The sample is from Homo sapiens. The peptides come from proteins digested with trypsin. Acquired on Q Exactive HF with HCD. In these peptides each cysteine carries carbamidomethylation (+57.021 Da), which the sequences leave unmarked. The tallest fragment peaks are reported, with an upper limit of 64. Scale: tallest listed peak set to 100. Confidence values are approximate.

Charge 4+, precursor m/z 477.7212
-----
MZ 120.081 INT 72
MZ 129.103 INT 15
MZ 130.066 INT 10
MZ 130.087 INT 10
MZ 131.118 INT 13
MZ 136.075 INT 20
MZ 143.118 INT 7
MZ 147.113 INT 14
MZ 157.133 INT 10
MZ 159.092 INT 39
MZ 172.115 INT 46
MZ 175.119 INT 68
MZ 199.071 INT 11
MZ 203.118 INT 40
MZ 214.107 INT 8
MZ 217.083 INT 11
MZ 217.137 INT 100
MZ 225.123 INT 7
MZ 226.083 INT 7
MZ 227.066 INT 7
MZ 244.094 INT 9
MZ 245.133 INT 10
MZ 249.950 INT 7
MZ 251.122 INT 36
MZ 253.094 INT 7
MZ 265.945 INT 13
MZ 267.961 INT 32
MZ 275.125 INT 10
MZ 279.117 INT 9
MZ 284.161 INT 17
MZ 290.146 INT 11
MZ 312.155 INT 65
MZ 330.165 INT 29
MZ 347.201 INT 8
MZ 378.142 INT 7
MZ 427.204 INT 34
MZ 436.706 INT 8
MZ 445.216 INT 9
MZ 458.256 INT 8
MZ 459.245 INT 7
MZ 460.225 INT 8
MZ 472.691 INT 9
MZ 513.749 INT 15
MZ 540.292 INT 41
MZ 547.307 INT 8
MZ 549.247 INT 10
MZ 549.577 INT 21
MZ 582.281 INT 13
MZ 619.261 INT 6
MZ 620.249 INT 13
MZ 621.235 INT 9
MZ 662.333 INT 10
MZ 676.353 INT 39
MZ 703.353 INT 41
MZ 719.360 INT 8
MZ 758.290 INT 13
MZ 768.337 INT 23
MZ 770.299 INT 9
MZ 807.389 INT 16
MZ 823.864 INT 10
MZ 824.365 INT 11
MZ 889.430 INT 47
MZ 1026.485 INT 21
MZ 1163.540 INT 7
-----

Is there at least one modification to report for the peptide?
No reportable modification.

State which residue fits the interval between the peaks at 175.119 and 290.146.
Gap: 115.027 | Match: aspartate (D) | Residue mass: 115.027

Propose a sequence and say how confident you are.
MLQDQEHHWYLHDR
Conf.: 99%

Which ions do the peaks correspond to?
* 136.08 = imm. Y
* 159.09 = imm. W
* 175.12 = y1
* 214.11 = y3²⁺
* 217.14 = a2
* 244.09 = internal QD
* 245.13 = b2
* 253.09 = internal HD
* 275.13 = internal HH
* 290.15 = y2
* 427.20 = y3
* 436.71 = y6-NH3²⁺
* 445.22 = y6²⁺
* 513.75 = y7²⁺
* 540.29 = y4
* 582.28 = y8²⁺
* 703.35 = y5
* 768.34 = y11²⁺
* 823.86 = y12-NH3²⁺
* 824.37 = y12-NH3²⁺+i
* 889.43 = y6
* 1026.49 = y7
* 1163.54 = y8

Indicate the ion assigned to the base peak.
The identity of the m/z 217.137 peak is a2: the first 2 residues (ML), charge 1+, minus CO.

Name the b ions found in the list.
b2.